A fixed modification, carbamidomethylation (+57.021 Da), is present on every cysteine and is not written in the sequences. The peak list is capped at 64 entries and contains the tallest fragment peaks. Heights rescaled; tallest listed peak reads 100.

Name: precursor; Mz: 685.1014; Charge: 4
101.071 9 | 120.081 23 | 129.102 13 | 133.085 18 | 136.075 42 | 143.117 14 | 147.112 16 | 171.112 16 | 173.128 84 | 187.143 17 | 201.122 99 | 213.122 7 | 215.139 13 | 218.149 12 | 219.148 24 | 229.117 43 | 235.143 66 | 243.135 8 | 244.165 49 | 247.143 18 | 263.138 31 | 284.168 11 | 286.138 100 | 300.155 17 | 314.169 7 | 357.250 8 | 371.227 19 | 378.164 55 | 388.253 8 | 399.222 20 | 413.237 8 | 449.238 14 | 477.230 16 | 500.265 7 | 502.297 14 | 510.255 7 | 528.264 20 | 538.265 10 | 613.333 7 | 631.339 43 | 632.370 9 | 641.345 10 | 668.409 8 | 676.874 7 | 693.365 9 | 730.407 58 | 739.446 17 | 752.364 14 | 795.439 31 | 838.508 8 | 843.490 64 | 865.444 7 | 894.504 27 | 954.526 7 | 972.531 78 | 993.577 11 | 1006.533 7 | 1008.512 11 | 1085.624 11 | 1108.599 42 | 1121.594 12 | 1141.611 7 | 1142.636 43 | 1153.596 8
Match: TVASDEHVICALSGGVDSTVAATLVHK [90%]
Modified residues: only the fixed ones; Chemical formula: C116H193N33O41S; Precursor mass error: +0.5 ppm; Matched intensity: 21%; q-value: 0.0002; Residues the ladder does not order: T1-V2, A3-V16, D17-T19, A22-V25
Peak identities: 129.102 [y1-H2O], 147.112 [y1], 173.128 [a2], 201.122 [b2], 244.165 [a3], 284.168 [y2], 668.409 [y6], 739.446 [y7], 838.508 [y8], 1141.611 [y11]
Likely interfering peptide: VYDVVYQFIPK (2+, m/z 685.87): 263.138 [b2], 357.250 [y3], 378.164 [b3], 477.230 [b4], 632.370 [y5], 795.439 [y6], 894.504 [y7], 993.577 [y8], 1108.599 [y9]

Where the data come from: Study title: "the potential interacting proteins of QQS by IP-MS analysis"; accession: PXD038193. The specimen is from Arabidopsis thaliana. Anthers at flower stages 12-15 were collected; proteins were immunoprecipitated via the FLAG or GFP tag and analysed by LC-MS/MS on an LTQ instrument. Experimental condition: material: anthers; time: flower stage 12-15; genotype: wild type; extract: anti-FLAG immunoprecipitation. The proteins were cleaved with trypsin. Instrument: LTQ (fragmentation by HCD).